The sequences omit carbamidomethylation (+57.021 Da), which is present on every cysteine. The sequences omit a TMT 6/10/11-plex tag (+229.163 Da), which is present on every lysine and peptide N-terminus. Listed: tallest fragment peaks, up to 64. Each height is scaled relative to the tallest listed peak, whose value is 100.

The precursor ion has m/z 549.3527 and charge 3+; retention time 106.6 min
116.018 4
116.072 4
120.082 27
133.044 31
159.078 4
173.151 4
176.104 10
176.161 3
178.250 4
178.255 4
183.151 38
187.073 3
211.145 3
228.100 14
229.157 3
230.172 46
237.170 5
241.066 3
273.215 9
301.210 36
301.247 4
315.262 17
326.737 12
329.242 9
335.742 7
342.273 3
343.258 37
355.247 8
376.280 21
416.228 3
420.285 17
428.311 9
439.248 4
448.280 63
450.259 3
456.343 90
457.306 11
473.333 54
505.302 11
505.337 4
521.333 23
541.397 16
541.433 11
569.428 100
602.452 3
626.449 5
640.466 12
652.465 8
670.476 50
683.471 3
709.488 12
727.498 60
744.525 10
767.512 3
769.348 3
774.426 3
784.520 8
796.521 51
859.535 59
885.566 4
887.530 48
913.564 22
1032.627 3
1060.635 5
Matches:
1) VVLVSGEFIPK 99%
Theoretical neutral mass: 1645.0220 Da
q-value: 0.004
Order not shown by the fragments: none
Assignments:
116.018 4 ?
116.072 4 ?
120.082 27 imm F
133.044 31 ?
159.078 4 ?
173.151 4 ?
176.104 10 ?
176.161 3 ?
178.250 4 ?
178.255 4 ?
183.151 38 ?
187.073 3 ?
211.145 3 ?
228.100 14 ?
229.157 3 ?
230.172 46 intact tag
237.170 5 y2++
241.066 3 ?
273.215 9 ?
301.210 36 ?
301.247 4 a1
315.262 17 ?
326.737 12 ?
329.242 9 b1
335.742 7 ?
342.273 3 ?
343.258 37 ?
355.247 8 ?
376.280 21 y1
416.228 3 ?
420.285 17 ?
428.311 9 b2
439.248 4 ?
448.280 63 ?
450.259 3 ?
456.343 90 ?
457.306 11 ?
473.333 54 y2
505.302 11 ?
505.337 4 ?
521.333 23 ?
541.397 16 b3
541.433 11 ?
569.428 100 ?
602.452 3 ?
626.449 5 ?
640.466 12 b4
652.465 8 ?
670.476 50 ?
683.471 3 ?
709.488 12 b5-H2O
727.498 60 b5
744.525 10 ?
767.512 3 ?
769.348 3 ?
774.426 3 ?
784.520 8 b6
796.521 51 ?
859.535 59 ?
885.566 4 a7
887.530 48 ?
913.564 22 b7
1032.627 3 ?
1060.635 5 b8

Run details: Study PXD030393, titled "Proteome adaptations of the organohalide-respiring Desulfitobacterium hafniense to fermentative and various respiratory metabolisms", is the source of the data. Organism(s): Desulfitobacterium hafniense DCB-2. Recorded for this sample: strain: DCB-2; material: cells; extract: OFF-Gel peptide fraction; fraction: 06. Digestion of the proteins employed trypsin. Fragmentation by HCD; spectra measured on Orbitrap Fusion Lumos.